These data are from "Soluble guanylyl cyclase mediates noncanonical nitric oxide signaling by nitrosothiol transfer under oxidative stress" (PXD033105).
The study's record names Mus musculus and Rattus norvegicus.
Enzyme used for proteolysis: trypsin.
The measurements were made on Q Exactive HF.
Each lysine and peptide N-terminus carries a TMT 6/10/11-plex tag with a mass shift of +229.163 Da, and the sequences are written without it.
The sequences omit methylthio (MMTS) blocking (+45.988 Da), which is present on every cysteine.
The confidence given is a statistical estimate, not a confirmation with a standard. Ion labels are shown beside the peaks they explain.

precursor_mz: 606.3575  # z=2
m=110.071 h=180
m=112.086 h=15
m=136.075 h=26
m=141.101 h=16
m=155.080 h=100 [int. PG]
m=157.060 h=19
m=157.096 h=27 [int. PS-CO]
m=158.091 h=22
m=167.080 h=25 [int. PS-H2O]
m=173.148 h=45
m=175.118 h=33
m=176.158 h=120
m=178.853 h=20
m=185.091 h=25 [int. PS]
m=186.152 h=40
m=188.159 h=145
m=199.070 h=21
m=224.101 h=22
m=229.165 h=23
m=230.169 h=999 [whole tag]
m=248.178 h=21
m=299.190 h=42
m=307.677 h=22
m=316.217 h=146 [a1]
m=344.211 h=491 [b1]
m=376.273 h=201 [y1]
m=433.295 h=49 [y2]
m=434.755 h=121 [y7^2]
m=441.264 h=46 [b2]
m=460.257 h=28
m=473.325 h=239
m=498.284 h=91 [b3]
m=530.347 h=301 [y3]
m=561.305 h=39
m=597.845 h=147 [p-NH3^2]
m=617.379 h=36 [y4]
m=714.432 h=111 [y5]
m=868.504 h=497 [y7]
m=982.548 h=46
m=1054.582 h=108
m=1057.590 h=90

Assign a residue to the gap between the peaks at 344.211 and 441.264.
Spacing 97.053 -> proline (P), residue mass 97.053.

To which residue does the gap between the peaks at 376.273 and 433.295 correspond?
The spacing comes out at 57.022. That corresponds to glycine (G), residue mass 57.021.

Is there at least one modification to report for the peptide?
No modifications to list.

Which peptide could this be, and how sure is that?
NPGPSPGK (confidence 0.95)

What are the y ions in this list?
y1, y2, y3, y4, y5 and y7.